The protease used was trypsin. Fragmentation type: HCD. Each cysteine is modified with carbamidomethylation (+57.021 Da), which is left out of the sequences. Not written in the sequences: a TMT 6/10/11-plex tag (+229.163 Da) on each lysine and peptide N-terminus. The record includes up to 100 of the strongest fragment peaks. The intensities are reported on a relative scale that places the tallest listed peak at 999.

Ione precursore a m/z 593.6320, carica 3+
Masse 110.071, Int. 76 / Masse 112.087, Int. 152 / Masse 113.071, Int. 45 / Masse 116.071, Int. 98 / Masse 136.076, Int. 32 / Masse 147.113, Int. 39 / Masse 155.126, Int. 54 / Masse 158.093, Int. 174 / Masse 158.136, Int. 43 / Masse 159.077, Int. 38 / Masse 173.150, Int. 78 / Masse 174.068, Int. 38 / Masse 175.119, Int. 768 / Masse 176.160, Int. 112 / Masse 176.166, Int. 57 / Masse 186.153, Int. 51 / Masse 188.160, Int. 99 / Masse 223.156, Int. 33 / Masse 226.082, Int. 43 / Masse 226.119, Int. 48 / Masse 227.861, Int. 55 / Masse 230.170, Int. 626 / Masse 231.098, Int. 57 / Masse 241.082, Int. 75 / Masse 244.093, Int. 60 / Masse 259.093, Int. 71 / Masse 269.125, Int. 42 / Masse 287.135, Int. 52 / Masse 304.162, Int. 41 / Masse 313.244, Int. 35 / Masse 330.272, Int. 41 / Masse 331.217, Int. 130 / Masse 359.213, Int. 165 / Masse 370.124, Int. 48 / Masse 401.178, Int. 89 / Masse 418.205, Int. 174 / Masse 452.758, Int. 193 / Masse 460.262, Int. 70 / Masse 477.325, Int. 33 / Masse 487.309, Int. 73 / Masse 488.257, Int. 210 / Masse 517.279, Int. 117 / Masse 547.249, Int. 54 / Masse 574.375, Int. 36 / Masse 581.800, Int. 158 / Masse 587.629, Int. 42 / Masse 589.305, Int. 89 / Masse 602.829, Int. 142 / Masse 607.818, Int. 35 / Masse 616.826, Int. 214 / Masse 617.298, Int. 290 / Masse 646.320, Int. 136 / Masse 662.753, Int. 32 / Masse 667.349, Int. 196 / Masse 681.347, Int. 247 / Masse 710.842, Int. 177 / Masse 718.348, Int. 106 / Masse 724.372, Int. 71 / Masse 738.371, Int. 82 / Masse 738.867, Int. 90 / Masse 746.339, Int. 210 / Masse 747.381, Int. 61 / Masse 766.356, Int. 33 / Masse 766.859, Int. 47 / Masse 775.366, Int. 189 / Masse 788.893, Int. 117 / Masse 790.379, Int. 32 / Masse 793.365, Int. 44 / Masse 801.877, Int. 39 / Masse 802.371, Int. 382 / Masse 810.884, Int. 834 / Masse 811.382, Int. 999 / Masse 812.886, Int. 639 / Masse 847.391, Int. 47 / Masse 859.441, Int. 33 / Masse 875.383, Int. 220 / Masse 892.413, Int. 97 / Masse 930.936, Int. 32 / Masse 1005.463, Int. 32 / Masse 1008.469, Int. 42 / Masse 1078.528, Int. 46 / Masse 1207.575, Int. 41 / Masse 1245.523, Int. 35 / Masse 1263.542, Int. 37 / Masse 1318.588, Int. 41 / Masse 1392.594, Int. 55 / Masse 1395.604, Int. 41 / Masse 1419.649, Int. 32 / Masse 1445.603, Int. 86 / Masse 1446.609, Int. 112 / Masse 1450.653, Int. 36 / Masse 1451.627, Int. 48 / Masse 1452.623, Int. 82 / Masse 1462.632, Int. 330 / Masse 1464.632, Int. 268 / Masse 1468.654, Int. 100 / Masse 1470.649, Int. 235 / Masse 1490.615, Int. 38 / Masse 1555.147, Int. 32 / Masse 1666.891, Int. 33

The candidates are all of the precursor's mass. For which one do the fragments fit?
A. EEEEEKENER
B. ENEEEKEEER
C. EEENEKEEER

Which one? A, EEEEEKENER.

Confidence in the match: 99%
Explained peaks: y1 at 175.12, whole tag at 230.17, b3 at 617.30, b7^2+ at 681.35, b5 at 875.38, b6^2+ at 616.83, b2 at 488.26, b4 at 746.34, y5^2+ at 452.76, y9^2+ at 710.84, y3 at 418.21, y1-17 at 158.09, b1 at 359.21, y7^2+ at 581.80, imm. R-17 at 112.09, y8^2+ at 646.32, a1 at 331.22, y6^2+ at 517.28, a4 at 718.35, b8^2+ isotope at 738.87, y3-17 at 401.18, a3 at 589.31, b8^2+ at 738.37, a2 at 460.26, y4 at 547.25, y2-17 at 287.14, a5 at 847.39, parent-18^3+ at 587.63, y2 at 304.16, b6-18^2+ at 607.82